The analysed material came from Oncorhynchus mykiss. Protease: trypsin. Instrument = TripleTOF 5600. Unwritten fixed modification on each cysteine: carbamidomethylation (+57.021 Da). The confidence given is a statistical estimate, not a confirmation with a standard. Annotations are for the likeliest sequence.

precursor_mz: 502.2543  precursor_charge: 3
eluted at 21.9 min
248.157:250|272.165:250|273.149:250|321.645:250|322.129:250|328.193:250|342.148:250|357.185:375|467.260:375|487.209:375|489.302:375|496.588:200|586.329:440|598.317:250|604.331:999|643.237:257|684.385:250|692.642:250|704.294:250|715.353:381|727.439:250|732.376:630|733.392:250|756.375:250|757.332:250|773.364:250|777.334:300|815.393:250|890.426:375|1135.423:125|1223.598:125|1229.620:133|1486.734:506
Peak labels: y2 248.157, y4 489.302, y5 604.331, y6 732.376, b6 773.364, y5-H2O 586.329, y6-NH3 715.353, b5-H2O++ 321.645, b5-NH3++ 322.129, parent-NH3+++ 496.588
Matches: {"QHHQELQDLQTK": "fairly high, 90%"}
Modifications: none
Formula: C63H101N21O22
Calculated monoisotopic mass: 1503.7430 Da
Explained intensity: 39%
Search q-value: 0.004
Observed mass: 1503.741 Da
Order not fixed by the main ion series: Q1-L6, L9-Q10, T11-K12